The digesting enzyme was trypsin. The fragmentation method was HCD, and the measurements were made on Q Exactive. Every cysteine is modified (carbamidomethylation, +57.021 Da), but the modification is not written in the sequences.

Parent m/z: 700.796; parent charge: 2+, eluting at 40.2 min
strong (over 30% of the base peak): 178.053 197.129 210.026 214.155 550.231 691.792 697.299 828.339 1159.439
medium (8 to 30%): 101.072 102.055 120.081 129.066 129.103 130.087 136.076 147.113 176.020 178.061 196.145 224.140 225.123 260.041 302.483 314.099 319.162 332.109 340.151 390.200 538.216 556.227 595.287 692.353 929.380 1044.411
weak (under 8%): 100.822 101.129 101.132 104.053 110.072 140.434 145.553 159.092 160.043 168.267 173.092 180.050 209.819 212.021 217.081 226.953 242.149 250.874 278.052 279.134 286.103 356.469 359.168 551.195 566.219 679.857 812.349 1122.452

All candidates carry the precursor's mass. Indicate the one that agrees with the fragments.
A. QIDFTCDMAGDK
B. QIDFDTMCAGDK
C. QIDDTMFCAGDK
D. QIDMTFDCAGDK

C; QIDDTMFCAGDK. Ion matches (b and y): 6 for A, 7 for B, 10 for C and 7 for D.

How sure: 99%
Assigned peaks: 101.072: a1; 104.053: imm(M); 120.081: imm(F); 129.066: internal AG; 129.103: y1-H2O; 130.087: y1-NH3; 147.113: y1; 214.155: a2; 217.081: internal DT; 224.140: b2-H2O; 225.123: b2-NH3; 242.149: b2; 314.099: internal DDT-H2O; 319.162: y3; 332.109: internal DDT; 340.151: b3-NH3; 390.200: y4; 550.231: y5; 556.227: b5-NH3; 691.792: p-H2O^2; 697.299: y6; 828.339: y7; 929.380: y8; 1044.411: y9; 1159.439: y10